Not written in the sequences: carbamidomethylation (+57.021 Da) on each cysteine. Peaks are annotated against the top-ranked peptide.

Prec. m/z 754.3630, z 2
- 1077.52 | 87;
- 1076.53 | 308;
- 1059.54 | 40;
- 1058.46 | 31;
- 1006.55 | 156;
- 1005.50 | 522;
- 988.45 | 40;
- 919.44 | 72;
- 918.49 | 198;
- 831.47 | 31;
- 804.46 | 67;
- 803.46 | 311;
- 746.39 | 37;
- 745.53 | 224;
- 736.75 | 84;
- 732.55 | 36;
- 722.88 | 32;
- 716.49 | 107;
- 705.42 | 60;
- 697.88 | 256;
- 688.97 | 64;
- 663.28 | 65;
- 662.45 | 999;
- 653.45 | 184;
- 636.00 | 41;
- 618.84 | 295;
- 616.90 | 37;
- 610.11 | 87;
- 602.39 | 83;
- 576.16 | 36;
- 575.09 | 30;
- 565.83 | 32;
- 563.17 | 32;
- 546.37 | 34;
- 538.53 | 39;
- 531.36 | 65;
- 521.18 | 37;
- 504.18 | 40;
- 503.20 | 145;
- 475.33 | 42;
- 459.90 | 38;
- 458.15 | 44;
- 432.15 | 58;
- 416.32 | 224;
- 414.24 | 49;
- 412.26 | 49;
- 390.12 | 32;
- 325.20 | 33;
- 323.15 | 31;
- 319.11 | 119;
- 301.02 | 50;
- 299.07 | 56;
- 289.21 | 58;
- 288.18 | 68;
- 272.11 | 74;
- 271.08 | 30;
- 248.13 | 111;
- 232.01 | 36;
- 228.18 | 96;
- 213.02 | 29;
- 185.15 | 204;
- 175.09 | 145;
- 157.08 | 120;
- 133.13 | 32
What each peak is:
ion	m/z
y1 +R	175.09
y2 +I	288.18
y3 +K	416.32
y4 +D	531.36
y5 +A	602.39
y6 +N	716.49
y7 +S	803.46
y8 +D	918.49
y8²⁺	459.90
y9 +S	1005.50
y10 +A	1076.53
y11²⁺ +C	618.84
y12²⁺ +S	662.45
y13²⁺ +A	697.88
b2 +LA	185.15
b3 +S	272.11
b4 +C	432.15
b5 +A	503.20
b7 +SD	705.42
y9-NH3	988.45
y10-H2O	1058.46
y10-NH3	1059.54
y12-H2O²⁺	653.45
b4-H2O	414.24
a5	475.33
y1-H2O or a2	157.08
precursor-H2O²⁺	745.53
b5 iso1	504.18
y7 iso1	804.46
y8 iso1	919.44
y9 iso1	1006.55
y10 iso1	1077.52
Sequence: LASCASDSNADKIR [0.99]
Mods: only the fixed ones
Chemical formula: C59H102N20O24S
Precursor error: +1.2 ppm
Matched intensity: 77%

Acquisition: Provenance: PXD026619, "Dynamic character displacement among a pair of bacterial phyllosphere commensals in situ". Species in the dataset: Rhizobium sp. Leaf68 and Sphingomonas sp. Leaf257. Protein digestion was performed with trypsin. Measured on Orbitrap Fusion (HCD). Fragment masses are of low resolution, good to about 0.5 m/z.